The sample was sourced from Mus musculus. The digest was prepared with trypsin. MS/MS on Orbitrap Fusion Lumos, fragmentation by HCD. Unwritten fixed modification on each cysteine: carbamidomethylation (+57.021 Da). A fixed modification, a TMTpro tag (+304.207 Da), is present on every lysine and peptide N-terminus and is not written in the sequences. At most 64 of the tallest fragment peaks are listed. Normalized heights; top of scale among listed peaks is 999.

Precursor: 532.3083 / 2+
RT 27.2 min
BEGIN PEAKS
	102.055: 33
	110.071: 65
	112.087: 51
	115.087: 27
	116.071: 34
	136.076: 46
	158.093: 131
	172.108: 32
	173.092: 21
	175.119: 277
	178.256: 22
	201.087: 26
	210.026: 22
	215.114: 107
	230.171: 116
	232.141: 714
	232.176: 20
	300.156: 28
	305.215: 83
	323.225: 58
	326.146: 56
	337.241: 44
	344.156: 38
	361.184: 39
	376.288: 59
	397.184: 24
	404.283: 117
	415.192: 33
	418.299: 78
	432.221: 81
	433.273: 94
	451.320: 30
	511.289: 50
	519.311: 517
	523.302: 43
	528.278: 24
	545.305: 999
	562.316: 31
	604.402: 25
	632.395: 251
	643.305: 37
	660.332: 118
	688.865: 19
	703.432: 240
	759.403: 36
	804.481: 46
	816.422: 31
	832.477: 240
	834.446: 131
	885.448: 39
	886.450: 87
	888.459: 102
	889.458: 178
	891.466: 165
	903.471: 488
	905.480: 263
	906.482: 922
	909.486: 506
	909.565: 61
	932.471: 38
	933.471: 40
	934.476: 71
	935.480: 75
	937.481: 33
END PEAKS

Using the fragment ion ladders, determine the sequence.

Precursor at m/z 532.3083 and 2+, hence neutral mass 1062.602 Da.

y series, C-terminal residue first, counted from water plus a proton (19.018):
y1 175.119: +156.101 = R
y2 232.141: +57.022 = G
y3 361.184: +129.043 = E
y4 432.221: +71.037 = A
y5 545.305: +113.084 = L/I
y6 660.332: +115.027 = D
Spacing between the final y ion and MH+: 403.28 = V with the terminal +304.21

The b ions, taken from the N-terminus, build up from a proton (1.007):
b1 404.283: +403.276 = V with the terminal +304.21
b2 519.311: +115.028 = D
b3 632.395: +113.084 = L/I
b4 703.432: +71.037 = A
b5 832.477: +129.045 = E
Beyond the last b ion, up to the whole peptide (MH+, less water): 213.12 = a gap (could be G + R, or N + V, in either order)

Match = VDIAEGR, mass (calc.) = 1062.599 Da. The masses do not tell L from I, so that choice is not read from the ladders.

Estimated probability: 0.99
Identified fragments:
- 175.119: y1
- 232.141: y2
- 361.184: y3
- 432.221: y4
- 545.305: y5
- 660.332: y6
- 404.283: b1
- 519.311: b2
- 632.395: b3
- 703.432: b4
- 832.477: b5
- 158.093: y1-NH3
- 215.114: y2-NH3
- 344.156: y3-NH3
- 415.192: y4-NH3
- 528.278: y5-NH3
- 643.305: y6-NH3
- 376.288: a1
- 604.402: a3
- 804.481: a5
- 523.302: p-H2O++
- 173.092: int AE-CO
- 201.087: int AE
- 300.156: int DIA
- 102.055: immonium E
- 112.087: immonium R-NH3
- 305.215: intact tag